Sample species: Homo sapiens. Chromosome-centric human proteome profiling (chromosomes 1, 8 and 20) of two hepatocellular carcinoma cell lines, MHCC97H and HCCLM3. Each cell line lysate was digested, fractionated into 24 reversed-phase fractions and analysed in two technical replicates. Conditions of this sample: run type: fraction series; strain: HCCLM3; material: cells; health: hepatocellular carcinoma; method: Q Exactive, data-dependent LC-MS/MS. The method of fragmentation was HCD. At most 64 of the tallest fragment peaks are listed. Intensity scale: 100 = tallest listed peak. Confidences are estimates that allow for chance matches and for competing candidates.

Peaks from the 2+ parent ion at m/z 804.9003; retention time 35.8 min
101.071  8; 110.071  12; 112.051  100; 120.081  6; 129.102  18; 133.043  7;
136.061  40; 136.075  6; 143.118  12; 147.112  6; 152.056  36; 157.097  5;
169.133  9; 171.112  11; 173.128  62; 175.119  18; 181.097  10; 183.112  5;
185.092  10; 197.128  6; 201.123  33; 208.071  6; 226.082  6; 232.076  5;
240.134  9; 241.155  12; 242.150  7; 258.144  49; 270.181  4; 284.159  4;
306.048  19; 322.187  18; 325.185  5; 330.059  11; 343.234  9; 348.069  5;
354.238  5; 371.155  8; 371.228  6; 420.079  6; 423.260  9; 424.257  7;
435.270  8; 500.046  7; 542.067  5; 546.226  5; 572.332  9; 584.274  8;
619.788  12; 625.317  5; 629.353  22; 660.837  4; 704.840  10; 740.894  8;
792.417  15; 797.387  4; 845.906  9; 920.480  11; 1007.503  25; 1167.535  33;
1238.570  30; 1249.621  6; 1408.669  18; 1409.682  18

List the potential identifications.
TVGLAC(+57.02)SQYGHIFR
Estimated probability: 0.99

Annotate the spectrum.
* 173.128 = a2
* 258.144 = b3
* 1167.535 = y9
* 201.123 = b2
* 1238.570 = y10
* 1007.503 = y8
* 629.353 = y5
* 322.187 = y2
* 129.102 = int VG-CO
* 1409.682 = y12 isotope
* 1408.669 = y12
* 175.119 = y1
* 792.417 = y6
* 143.118 = int GL-CO
* 110.071 = H immonium
* 619.788 = y10(2+)
* 920.480 = y7
* 171.112 = int GL
* 704.840 = y12(2+)
* 572.332 = y4
* 240.134 = b3-H2O
* 343.234 = a4
* 435.270 = y3
* 101.071 = Q immonium
* 584.274 = y9(2+)
* 133.043 = C(cam) immonium
* 242.150 = int GLA
* 424.257 = b5-H2O
* 371.228 = b4
* 120.081 = F immonium
* 136.075 = Y immonium
* 183.112 = b2-H2O
* 232.076 = int AC(+57.02)
* 157.097 = int VG
* 270.181 = int VGL